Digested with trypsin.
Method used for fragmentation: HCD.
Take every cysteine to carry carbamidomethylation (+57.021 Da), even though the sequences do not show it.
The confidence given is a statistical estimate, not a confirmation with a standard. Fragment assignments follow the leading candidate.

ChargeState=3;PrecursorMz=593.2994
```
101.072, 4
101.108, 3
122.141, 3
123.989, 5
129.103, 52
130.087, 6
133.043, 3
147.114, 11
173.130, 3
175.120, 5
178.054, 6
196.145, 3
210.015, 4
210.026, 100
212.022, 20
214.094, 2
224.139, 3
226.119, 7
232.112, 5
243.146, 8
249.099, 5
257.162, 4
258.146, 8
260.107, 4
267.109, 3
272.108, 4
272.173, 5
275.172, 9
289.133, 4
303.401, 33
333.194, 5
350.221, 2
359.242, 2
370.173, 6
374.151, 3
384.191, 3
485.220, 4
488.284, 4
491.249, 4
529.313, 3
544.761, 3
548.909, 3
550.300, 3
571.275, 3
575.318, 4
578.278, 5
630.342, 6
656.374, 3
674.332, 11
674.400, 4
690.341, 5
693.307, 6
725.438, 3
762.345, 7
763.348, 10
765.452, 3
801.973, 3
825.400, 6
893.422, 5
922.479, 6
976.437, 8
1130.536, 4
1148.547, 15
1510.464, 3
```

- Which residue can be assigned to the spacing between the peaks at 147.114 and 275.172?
  A difference of 128.058 is observed; it matches glutamine (Q), residue mass 128.059.

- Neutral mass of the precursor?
  From (m/z − 1.00728) × 3 we get 1776.876 Da.

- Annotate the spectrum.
  imm(Q) 101.072; a1 101.108; y1-H2O 129.103; y1-NH3 130.087; imm(C(cam)) 133.043; y1 147.114; y2-H2O 257.162; y2-NH3 258.146; b2-NH3 272.108; y2 275.172; b2 289.133; int. CVN 374.151; b4-NH3 485.220; y4 491.249; int. PGTSLD 571.275; y5 578.278; b5 630.342; y6 693.307; y15^2 825.400; y8 893.422; y11-H2O 1130.536; y11 1148.547

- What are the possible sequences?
  KCVNKPGTSLDSSEQK (almost certain)

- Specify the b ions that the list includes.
  b2 and b5.